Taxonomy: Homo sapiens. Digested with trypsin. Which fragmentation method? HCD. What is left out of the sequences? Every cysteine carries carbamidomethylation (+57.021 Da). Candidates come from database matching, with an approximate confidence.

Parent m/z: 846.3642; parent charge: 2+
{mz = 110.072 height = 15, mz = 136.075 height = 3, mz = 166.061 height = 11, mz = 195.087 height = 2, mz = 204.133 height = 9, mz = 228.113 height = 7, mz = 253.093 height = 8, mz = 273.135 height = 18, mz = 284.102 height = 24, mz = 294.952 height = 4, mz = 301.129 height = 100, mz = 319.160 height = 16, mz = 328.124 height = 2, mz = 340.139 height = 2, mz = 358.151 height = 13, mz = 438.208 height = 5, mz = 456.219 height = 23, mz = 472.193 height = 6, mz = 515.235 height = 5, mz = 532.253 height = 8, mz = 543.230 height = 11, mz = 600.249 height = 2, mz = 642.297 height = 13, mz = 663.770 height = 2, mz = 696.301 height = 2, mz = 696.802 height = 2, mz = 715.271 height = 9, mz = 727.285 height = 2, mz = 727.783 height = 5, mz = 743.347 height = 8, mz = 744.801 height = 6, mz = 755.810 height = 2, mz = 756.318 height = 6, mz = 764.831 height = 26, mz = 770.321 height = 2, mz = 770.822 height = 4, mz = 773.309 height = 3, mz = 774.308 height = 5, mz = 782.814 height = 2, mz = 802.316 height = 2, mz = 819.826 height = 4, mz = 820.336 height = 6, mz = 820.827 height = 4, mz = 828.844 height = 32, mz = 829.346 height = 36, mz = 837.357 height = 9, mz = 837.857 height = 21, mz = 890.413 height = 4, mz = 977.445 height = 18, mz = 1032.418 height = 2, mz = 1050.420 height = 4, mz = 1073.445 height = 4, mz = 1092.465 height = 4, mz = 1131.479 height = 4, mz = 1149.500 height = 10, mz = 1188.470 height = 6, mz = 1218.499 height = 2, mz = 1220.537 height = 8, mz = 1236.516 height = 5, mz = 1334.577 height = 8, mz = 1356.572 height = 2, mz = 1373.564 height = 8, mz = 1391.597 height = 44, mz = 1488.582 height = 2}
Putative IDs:
1) YHGNAGDSFTWHN[Deamidated]GK, probability 0.99
Mods: deamidation on N13; Intensity explained: 73%; Backbone bonds with an ion: 14 of 14; Source protein: Angiopoietin-related protein 2 (ANGPTL2, Q9UKU9); Species: Homo sapiens; Order not shown by the fragments: none
Assigned peaks: y2 +GK (204.133), y3 +N[Deamidated] (319.160), y4 +H (456.219), y5 +W (642.297), y6 +T (743.347), y7 +F (890.413), y8 +S (977.445), y9 +D (1092.465), y10 +G (1149.500), y11 +A (1220.537), y12 +N (1334.577), y13 +G (1391.597), y13++ (696.301), y14++ +H (764.831), b2 +YH (301.129), b3 +G (358.151), b4 +N (472.193), b5 +A (543.230), b6 +G (600.249), b7 +D (715.271), b8 +S (802.316), b10 +FT (1050.420), b11 +W (1236.516), b12 +H (1373.564), b13 +N[Deamidated] (1488.582), b13++ (744.801), b14++ +G (773.309), y4-H2O (438.208), y10-H2O (1131.479), y14-NH3++ (756.318), b3-H2O (340.139), b10-H2O (1032.418), b11-H2O (1218.499), a2 (273.135), a5 (515.235), precursor-H2O++ (837.357), precursor-NH3++ (837.857), int(HG) (195.087), int(HN[Deamidated]) (253.093), immonium H (110.072), immonium Y (136.075), y13++ M+1 (696.802)